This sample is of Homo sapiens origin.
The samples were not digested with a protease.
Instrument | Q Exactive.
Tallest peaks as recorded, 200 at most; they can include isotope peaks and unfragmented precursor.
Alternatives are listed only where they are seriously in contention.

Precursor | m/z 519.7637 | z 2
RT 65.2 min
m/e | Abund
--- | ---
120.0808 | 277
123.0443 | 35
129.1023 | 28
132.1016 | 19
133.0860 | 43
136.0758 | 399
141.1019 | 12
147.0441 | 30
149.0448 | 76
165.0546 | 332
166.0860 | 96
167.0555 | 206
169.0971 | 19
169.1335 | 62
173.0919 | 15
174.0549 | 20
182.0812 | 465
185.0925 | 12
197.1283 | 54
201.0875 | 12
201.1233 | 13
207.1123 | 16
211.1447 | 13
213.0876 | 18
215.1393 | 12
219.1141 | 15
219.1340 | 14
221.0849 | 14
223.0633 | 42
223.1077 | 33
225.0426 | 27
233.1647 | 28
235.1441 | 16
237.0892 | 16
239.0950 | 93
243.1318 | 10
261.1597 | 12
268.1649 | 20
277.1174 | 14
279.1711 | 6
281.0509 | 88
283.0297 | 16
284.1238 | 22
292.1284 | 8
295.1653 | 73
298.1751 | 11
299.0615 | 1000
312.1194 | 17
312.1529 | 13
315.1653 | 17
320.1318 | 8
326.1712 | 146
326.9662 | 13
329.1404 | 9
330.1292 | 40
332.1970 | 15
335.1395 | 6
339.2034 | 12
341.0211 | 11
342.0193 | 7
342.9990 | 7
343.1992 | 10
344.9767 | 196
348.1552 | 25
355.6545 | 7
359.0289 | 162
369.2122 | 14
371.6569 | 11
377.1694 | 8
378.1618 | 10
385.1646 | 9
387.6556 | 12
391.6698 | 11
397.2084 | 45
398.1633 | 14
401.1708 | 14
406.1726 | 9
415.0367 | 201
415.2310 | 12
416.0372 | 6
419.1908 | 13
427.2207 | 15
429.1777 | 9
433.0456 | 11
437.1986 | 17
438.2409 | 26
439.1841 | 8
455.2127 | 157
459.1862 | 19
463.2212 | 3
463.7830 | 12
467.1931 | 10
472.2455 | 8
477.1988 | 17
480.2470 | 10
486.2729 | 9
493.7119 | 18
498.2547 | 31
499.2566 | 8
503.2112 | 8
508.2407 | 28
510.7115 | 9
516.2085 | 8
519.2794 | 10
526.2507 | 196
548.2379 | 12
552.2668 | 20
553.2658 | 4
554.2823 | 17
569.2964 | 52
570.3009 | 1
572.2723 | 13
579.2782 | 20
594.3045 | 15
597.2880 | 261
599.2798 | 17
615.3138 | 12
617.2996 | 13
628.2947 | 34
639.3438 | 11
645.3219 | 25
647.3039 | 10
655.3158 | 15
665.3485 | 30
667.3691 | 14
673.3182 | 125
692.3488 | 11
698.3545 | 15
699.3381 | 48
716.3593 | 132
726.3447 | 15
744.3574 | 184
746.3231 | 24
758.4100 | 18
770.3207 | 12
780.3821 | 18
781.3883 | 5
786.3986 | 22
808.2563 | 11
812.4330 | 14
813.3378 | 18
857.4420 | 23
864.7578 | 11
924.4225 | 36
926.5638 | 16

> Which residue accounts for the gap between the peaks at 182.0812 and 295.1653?
That is a gap of 113.0841, so it matches leucine or isoleucine (L/I) (residue mass 113.0841).

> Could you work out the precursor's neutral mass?
1037.513 Da, from (m/z − 1.00728) × 2.

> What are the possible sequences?
APVEEAFLY
P(correct): 0.99

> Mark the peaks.
imm F (120.0808), imm Y (136.0758), a2 (141.1019), b2 (169.0971), y1 (182.0812), b3 (268.1649), y2 (295.1653), internal EEA-H2O (312.1194), internal PVE (326.1712), internal EEA (330.1292), internal AFL (332.1970), internal EAF (348.1552), a4 (369.2122), b4 (397.2084), internal PVEE (455.2127), internal EEAF (477.1988), a5 (498.2547), a5 isotope (499.2566), b5-H2O (508.2407), b5 (526.2507), a6 (569.2964), a6 isotope (570.3009), b6-H2O (579.2782), b6 (597.2880), internal PVEEAF (673.3182), a7 (716.3593), b7-H2O (726.3447), b7 (744.3574), b8 (857.4420)

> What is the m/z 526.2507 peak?
m/z 526.2507 is labelled b5, which refers to the first 5 residues (APVEE), charge 1+.

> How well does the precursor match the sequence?
The error is +5.7 ppm, given a calculated m/z of 519.7608.

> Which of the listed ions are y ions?
y1 and y2.